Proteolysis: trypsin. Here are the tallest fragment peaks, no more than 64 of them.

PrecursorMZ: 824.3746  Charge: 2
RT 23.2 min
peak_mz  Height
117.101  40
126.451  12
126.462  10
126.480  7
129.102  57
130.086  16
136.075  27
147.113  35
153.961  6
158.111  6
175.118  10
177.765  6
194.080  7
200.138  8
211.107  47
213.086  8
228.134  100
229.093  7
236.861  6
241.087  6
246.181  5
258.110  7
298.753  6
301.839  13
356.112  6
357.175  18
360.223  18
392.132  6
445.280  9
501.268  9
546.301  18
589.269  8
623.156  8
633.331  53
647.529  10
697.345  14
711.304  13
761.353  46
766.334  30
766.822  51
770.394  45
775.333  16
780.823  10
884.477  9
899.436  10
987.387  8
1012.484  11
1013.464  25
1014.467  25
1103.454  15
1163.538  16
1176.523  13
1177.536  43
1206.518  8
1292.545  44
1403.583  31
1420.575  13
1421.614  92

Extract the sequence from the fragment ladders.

For the precursor at m/z 824.3746 in charge state 2+, the neutral mass is 1646.735 Da.

y series (read from the C-terminus; start 19.018, water plus a proton):
y1 147.113: +128.095 = K
y2 246.181: +99.068 = V
y ion 360.223: +114.042 = a mass that would fit N, or G + G
y ion 546.301: +186.078 = W
y ion 633.331: +87.030 = S
y ion 770.394: +137.063 = H
y ion 899.436: +129.042 = E
y ion 1013.464: +114.028 = N
MH+ exceeds the last y ion by 634.28, corresponding to a stretch that the mass alone does not identify

From the N-terminus, the b series, with one proton (1.007) as its origin:
b2 228.134: +227.127 = a gap that could be A + R, or L/I + N, or Q + V
b3 357.175: +129.041 = E

From b 357.175, y 1013.464 and the neutral mass: 278.11 = a gap that could be D + Y, or F + M

That gives [227.127]E[278.11]NEHSW[114.042]VK; these steps do not settle the rest.

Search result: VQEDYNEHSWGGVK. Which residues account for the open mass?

227.127 = VQ (calculated 227.127)
278.11 = DY (calculated 278.090)
114.042 = GG (calculated 114.043)
The whole peptide comes to 1646.732 Da, against 1646.735 measured.

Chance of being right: 0.99
Fragment matches:
y1 147.113
y2 246.181
y4 360.223
y5 546.301
y6 633.331
y7 770.394
y8 899.436
y9 1013.464
b2 228.134
b3 357.175
y1-H2O 129.102
y1-NH3 130.086
y12-NH3 1403.583
y13-NH3^2+ 766.334
b2-NH3 211.107
a2 200.138
int QE 258.110
Imm-Y 136.075
y9 13C 1014.467